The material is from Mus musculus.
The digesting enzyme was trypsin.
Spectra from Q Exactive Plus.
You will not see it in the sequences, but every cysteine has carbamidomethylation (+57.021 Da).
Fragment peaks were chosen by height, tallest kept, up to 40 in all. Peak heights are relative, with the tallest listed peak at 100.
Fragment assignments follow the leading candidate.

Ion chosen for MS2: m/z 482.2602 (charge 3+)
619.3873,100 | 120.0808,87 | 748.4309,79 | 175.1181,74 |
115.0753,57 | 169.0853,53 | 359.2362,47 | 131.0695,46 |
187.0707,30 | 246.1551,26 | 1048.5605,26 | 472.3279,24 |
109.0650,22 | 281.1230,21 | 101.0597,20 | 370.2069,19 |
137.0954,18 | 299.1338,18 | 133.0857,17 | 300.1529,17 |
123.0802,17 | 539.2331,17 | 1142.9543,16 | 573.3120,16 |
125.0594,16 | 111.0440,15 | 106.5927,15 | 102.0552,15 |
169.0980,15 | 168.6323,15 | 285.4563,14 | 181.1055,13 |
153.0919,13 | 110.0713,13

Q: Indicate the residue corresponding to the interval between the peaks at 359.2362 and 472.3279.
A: It works out to 113.0917, which fits leucine or isoleucine (L/I) (residue mass 113.0841).

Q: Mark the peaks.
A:
* 175.1181 = y1 +R
* 246.1551 = y2 +A
* 359.2362 = y3 +L
* 472.3279 = y4 +L
* 619.3873 = y5 +F
* 748.4309 = y6 +E
* 1048.5605 = y9 +SNV
* 573.3120 = y10 2+ +P
* 187.0707 = b2 +DA
* 300.1529 = b3 +L
* 281.1230 = internal PSN-H2O
* 299.1338 = internal PSN
* 102.0552 = imm(E)
* 120.0808 = imm(F)

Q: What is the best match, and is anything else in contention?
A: DALPSNVEFLLAR [90%]